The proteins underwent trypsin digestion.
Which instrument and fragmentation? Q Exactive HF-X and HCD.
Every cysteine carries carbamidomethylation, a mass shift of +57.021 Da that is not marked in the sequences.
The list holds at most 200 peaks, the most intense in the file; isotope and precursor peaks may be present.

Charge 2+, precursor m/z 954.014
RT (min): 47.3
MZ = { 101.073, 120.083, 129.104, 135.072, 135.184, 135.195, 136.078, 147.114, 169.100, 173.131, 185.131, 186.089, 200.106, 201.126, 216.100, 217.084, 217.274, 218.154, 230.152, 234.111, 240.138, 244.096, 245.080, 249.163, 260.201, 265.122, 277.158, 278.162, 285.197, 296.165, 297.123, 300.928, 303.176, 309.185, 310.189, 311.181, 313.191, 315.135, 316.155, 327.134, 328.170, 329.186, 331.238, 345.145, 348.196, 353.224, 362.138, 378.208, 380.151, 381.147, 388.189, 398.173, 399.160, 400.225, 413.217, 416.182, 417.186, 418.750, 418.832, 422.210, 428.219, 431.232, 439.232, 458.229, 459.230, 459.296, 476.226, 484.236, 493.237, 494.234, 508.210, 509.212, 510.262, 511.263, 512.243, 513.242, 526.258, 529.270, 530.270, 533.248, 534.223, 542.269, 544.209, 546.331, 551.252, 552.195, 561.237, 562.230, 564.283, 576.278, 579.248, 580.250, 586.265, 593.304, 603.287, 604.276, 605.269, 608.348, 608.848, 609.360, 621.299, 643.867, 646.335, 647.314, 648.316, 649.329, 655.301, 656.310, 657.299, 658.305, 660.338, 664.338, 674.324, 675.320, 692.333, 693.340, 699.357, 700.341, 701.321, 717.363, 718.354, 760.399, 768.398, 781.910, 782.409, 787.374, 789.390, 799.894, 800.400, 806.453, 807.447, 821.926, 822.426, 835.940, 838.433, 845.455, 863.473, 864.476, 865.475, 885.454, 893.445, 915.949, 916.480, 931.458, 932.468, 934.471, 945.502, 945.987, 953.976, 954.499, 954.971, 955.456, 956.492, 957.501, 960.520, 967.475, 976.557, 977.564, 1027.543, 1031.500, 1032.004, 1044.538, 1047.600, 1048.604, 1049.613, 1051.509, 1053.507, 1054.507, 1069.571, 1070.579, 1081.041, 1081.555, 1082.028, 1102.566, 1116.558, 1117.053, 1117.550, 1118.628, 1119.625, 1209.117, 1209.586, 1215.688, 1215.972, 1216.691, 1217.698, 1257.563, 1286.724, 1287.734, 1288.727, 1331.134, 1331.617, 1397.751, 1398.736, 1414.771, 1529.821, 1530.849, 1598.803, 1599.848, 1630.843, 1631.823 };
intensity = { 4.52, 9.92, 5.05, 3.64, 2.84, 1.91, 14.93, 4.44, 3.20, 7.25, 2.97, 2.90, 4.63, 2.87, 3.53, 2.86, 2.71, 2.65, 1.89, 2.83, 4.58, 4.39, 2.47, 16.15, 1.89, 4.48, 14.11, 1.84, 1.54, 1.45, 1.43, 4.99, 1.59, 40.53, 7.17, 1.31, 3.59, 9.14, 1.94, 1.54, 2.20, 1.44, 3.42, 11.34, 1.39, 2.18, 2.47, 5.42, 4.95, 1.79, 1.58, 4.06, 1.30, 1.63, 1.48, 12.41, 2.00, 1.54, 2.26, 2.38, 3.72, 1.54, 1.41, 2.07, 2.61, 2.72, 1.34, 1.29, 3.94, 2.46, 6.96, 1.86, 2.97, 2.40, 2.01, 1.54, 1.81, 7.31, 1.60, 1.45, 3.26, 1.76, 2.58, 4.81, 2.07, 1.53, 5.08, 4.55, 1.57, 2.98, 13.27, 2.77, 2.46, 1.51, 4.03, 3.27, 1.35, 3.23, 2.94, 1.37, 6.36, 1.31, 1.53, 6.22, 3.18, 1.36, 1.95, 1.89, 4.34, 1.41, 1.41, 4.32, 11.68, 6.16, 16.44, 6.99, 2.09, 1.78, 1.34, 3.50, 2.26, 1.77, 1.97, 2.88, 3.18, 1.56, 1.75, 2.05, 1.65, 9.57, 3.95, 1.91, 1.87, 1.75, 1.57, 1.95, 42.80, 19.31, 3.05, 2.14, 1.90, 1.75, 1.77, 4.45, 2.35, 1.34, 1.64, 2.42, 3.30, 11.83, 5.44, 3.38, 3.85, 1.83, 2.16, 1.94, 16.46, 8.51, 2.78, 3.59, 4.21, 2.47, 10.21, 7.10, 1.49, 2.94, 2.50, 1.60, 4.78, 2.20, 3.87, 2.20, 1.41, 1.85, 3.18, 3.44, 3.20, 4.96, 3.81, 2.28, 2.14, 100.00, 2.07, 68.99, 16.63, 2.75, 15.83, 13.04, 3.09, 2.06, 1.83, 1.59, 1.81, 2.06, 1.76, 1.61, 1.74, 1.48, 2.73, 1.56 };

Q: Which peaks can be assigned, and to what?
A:
147.11 → y1 +K
260.20 → y2 +I
331.24 → y3 +A
459.30 → y4 +Q
546.33 → y5 +S
806.45 → y7 +PY
863.47 → y8 +G
976.56 → y9 +I
1047.60 → y10 +A
1118.63 → y11 +A
1215.69 → y12 +P
608.35 → y12(2+)
1286.72 → y13 +A
643.87 → y13(2+)
1414.77 → y14 +Q
1529.82 → y15 +D
1630.84 → y16 +T
277.16 → b2 +IY
378.21 → b3 +T
493.24 → b4 +D
621.30 → b5 +Q
692.33 → b6 +A
789.39 → b7 +P
931.46 → b9 +AA
1044.54 → b10 +I
129.10 → y1-H2O
845.46 → y8-H2O
1397.75 → y14-NH3
603.29 → b5-H2O
604.28 → b5-NH3
674.32 → b6-H2O
249.16 → a2
593.30 → a5
664.34 → a6
945.50 → p-NH3(2+)
169.10 → internal AP
185.13 → internal AI
200.11 → internal QA
216.10 → internal SQ
217.08 → internal TD
240.14 → internal APA
244.10 → internal DQ
265.12 → internal YT
313.19 → internal QAI
315.14 → internal DQA
327.13 → internal TDQ-H2O
345.15 → internal TDQ
353.22 → internal PAAI
362.14 → internal YTD-H2O
380.15 → internal YTD
400.23 → internal SQAI
416.18 → internal TDQA
431.23 → internal IGPY
508.21 → internal YTDQ
101.07 → Imm-Q
136.08 → Imm-Y
278.16 → b2 iso1
417.19 → internal TDQA iso1
509.21 → internal YTDQ iso1
608.85 → y12(2+) iso1
693.34 → b6 iso1
864.48 → y8 iso1
865.48 → y8 iso2
932.47 → b9 iso1
977.56 → y9 iso1
1048.60 → y10 iso1
1049.61 → y10 iso2
1119.63 → y11 iso1
1216.69 → y12 iso1
1217.70 → y12 iso2
1287.73 → y13 iso1
1288.73 → y13 iso2

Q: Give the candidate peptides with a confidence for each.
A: IYTDQAPAAIGPYSQAIK
ID confidence: 98%
Competing matches: none

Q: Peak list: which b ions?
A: b2, b3, b4, b5, b6, b7, b9 and b10.

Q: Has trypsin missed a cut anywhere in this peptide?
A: Missed cleavages: none.

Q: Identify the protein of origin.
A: RidA family protein (RAK27_03650, A0AAW9JT25, Carnobacterium maltaromaticum), residues 5 to 22.

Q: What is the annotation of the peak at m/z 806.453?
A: Ion: y7. m/z: 806.453. Corresponds to the last 7 residues (PYSQAIK), charge 1+.